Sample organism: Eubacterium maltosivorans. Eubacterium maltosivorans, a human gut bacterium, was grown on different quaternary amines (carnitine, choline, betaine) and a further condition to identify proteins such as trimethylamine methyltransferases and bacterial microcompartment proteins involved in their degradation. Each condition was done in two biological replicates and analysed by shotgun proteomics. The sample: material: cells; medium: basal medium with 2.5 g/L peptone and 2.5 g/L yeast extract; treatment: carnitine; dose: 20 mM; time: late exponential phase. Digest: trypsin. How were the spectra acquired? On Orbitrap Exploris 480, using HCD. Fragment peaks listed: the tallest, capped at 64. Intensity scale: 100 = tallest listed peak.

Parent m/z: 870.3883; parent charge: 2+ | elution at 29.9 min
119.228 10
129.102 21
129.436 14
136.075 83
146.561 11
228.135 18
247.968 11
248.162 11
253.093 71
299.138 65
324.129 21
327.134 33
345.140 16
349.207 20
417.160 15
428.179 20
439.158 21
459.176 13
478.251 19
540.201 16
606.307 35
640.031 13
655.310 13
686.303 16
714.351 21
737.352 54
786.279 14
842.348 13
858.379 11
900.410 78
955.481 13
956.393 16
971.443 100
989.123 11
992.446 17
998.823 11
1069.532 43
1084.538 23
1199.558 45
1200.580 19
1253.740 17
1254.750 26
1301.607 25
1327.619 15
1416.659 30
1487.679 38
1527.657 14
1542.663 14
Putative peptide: DHADTMNQLFSAYAR 0.90
Formula: C74H110N22O25S | Theoretical neutral mass: 1738.7733 Da | Mass error: -6.5 ppm | Backbone bonds with an ion: 7 of 14 | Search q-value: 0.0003 | Protein's organism: Eubacterium maltosivorans | Precursor neutral mass: 1738.762 Da | Residues the ladder does not order: D1-H2, Q8-L9, F10-R15
Identified fragments: y_6 at 714.351, y_8 at 955.481, y_8(2+) at 478.251, y_9 at 1069.532, y_10 at 1200.580, y_11 at 1301.607, y_12 at 1416.659, y_13 at 1487.679, b_2 at 253.093, b_3 at 324.129, b_4 at 439.158, b_5 at 540.201, imm(Y) at 136.075
Looks chimeric with: YYTAEDVNINTQDIAYMQETTK (3+), giving b_2 at 327.134, y_3 at 349.207, b_3 at 428.179, y_5 at 606.307, b_7 at 842.348, y_7 at 900.410, b_8 at 956.393, y_8 at 971.443, y_10 at 1199.558, y_11 at 1327.619, b_13 at 1527.657